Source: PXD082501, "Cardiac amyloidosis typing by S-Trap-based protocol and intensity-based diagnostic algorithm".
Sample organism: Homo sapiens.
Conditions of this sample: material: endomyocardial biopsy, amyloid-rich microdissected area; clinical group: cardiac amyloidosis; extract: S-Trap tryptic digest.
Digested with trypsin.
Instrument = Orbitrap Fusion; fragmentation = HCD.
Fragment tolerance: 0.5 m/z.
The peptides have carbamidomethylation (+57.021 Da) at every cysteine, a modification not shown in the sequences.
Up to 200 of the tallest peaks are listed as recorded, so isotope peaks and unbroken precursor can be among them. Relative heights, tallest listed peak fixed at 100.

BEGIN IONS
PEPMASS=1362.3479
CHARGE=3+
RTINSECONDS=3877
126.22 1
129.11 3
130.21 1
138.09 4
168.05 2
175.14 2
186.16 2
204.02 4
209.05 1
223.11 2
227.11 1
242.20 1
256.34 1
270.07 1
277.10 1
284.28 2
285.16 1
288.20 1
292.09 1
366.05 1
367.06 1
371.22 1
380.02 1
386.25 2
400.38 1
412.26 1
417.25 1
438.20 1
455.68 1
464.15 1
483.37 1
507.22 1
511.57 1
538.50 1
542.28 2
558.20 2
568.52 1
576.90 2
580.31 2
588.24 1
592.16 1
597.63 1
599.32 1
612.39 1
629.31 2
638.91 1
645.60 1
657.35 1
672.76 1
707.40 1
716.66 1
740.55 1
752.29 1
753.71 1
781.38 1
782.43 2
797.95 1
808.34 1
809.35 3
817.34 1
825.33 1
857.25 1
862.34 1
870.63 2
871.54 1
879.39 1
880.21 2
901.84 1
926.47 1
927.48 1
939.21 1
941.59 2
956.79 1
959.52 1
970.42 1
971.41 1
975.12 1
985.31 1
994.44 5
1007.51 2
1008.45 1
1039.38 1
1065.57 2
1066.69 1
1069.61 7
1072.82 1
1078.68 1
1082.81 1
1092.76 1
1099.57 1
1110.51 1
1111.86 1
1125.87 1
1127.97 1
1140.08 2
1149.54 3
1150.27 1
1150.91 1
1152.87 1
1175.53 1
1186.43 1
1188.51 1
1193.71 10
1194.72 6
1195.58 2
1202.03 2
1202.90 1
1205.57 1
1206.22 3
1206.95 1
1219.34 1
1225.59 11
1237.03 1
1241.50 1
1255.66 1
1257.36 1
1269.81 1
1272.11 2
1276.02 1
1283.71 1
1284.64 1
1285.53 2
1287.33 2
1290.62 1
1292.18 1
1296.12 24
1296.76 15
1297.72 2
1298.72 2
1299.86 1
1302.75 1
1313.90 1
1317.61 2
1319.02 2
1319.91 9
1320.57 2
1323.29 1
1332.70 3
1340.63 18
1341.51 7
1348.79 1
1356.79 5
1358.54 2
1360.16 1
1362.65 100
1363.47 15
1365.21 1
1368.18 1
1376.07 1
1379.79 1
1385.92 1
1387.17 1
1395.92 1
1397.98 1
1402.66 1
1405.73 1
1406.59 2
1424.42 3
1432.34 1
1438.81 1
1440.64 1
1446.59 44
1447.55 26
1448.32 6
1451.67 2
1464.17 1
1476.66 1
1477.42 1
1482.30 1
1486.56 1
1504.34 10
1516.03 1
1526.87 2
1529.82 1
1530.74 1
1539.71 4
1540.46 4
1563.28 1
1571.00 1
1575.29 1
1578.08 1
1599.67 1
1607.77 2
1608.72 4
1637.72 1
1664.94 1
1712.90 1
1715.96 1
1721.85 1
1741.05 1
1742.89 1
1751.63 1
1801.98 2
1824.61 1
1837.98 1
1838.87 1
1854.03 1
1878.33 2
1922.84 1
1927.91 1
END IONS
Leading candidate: KAPDAGGCLHADPDLGVLCPTGCQ(deam)LQEALLQQERPIR
Estimated probability: 30%
Other contenders: KAPDAGGCLHADPDLGVLCPTGCQLQ(deam)EALLQQERPIR (prob. 30%); KAPDAGGCLHADPDLGVLCPTGCQLQEALLQQ(deam)ERPIR (prob. 10%); KAPDAGGCLHADPDLGVLCPTGCQLQEALLQ(deam)QERPIR (prob. 5%); none of these (prob. 25%)
The site of the modification is ambiguous.
Marked peaks, taking the likeliest candidate: y(1) (175.14), y(2) (288.20), y(7) (926.47), y(18)++ (1069.61), y(23)++ (1340.63), y(25)++ (1446.59), y(26)++ (1504.34), y(27)++ (1539.71), y(28)++ (1608.72), y(33)+++ (1225.59), y(35)+++ (1296.12), y(36)+++ (1319.91), b(4) (412.26), b(5) (483.37), b(10) (1007.51), b(12) (1193.71), b(13) (1290.62), b(10) iso1 (1008.45), b(12) iso1 (1194.72)